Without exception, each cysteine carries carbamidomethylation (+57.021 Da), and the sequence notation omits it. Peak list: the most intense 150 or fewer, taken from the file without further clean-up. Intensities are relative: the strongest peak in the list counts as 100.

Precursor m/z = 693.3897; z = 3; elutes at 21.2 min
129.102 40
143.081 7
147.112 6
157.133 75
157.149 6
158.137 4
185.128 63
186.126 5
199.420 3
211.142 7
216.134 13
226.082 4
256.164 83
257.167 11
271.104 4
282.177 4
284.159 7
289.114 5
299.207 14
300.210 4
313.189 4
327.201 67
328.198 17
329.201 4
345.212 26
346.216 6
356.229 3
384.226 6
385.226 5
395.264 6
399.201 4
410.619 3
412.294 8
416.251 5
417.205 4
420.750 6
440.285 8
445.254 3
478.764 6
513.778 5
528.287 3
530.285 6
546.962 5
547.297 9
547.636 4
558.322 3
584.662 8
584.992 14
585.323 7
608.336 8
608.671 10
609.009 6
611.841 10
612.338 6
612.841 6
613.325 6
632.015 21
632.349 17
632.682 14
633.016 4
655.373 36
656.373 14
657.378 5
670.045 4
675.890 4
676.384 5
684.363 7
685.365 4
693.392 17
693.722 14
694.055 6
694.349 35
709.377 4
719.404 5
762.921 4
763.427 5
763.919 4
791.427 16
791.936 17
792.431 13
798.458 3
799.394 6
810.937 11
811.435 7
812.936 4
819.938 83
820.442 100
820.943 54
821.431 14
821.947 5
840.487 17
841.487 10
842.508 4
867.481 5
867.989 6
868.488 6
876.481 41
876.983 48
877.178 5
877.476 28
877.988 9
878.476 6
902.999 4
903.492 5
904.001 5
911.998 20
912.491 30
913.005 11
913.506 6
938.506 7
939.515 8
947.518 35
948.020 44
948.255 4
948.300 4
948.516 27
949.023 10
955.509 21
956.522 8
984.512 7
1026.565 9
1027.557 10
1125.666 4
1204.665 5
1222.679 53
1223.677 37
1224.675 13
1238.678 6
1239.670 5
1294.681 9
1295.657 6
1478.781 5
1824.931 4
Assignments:
147.112: y1 +K
345.212: y3 +PT
416.251: y4 +A
558.322: y6 +AA
655.373: y7 +P
840.487: y9 +GK
420.750: y9++
955.509: y10 +N(deam)
1026.565: y11 +A
513.778: y11++
1222.679: y13 +PV
611.841: y13++
675.890: y14++ +K
719.404: y15++ +S
762.921: y16++ +S
791.427: y17++ +G
819.938: y18++ +G
876.481: y19++ +L
911.998: y20++ +A
608.336: y20+++
947.518: y21++ +A
632.015: y21+++
185.128: b2 +AI
256.164: b3 +A
327.201: b4 +A
440.285: b5 +L
1238.678: b14
867.481: b20++
129.102: y1-H2O
1204.665: y13-H2O
810.937: y18-H2O++
902.999: y20-H2O++
157.133: a2
299.207: a4
693.392: p+++
143.081: int(AA)
216.134: int(SK)
289.114: int(GGSS)
158.137: a2 isotope
257.167: b3 isotope
300.210: a4 isotope
346.216: y3 isotope
608.671: y20+++ isotope
609.009: y20+++ 2nd isotope
612.338: y13++ isotope
612.841: y13++ 2nd isotope
632.349: y21+++ isotope
632.682: y21+++ 2nd isotope
633.016: y21+++ 3rd isotope
656.373: y7 isotope
657.378: y7 2nd isotope
693.722: p+++ isotope
694.055: p+++ 2nd isotope
763.427: y16++ isotope
811.435: y18-H2O++ isotope
820.442: y18++ isotope
820.943: y18++ 2nd isotope
841.487: y9 isotope
867.989: b20++ isotope
868.488: b20++ 2nd isotope
876.983: y19++ isotope
948.020: y21++ isotope
948.516: y21++ 2nd isotope
949.023: y21++ 3rd isotope
1223.677: y13 isotope
1224.675: y13 2nd isotope
Top hit: AIAALGGSSKPVAN(deam)GKPAAAPTK [99%]
Elemental formula: C91H156N26O29 | Theoretical neutral mass: 2077.1532 Da | Error: -2.8 ppm | Matched intensity: 74% | Species: Caenorhabditis elegans | Order taken from the database: A1-I2, P11-V12, G15-K16, P21-T22

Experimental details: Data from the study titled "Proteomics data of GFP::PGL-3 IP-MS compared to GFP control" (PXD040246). Sample species: Caenorhabditis elegans. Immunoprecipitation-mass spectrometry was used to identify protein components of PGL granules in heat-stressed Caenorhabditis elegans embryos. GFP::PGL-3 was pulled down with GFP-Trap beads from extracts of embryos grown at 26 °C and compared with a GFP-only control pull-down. Sample conditions: material: embryos; treatment: heat stress (26 °C); extract: GFP-Trap immunoprecipitation. Cleavage enzyme: trypsin. Fragmentation by HCD; spectra measured on Orbitrap Exploris 480.